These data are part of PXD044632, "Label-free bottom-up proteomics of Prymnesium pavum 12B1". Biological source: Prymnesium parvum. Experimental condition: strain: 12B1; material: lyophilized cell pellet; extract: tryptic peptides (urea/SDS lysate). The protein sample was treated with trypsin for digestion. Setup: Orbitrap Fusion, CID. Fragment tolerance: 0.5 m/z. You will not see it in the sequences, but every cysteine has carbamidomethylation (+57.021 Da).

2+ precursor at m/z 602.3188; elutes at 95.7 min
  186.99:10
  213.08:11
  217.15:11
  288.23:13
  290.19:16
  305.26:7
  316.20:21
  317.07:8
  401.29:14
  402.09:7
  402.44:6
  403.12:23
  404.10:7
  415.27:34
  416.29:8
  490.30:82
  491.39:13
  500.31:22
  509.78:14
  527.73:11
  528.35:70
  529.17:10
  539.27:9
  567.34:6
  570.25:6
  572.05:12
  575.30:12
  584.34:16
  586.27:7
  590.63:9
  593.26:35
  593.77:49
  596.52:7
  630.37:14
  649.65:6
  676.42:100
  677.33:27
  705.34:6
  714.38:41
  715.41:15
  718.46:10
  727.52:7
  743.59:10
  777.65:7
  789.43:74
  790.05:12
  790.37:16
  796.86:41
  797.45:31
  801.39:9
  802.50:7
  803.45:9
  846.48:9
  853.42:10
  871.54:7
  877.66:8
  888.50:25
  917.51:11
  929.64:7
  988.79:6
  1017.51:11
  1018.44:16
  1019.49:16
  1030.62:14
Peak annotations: b2 (217.15) | a3 (288.23) | y2 (290.19) | b3 (316.20) | y3 (403.12) | y3 13C (404.10) | b4 (415.27) | b4 13C (416.29) | y4 (490.30) | y4 13C (491.39) | a5 (500.31) | b5 (528.35) | b5 13C (529.17) | precursor-18^2 (593.77) | y5 (676.42) | y5 13C (677.33) | b6 (714.38) | b6 13C (715.41) | y6 (789.43) | b7 (801.39) | y7-17 (871.54) | y7 (888.50)
Rank 1: TDVVLWSLDR [0.99]
PTMs: none
Molecular formula: C54H86N14O17
Theoretical neutral mass: 1202.6295 Da
Error: -5.4 ppm
Matched intensity: 58%
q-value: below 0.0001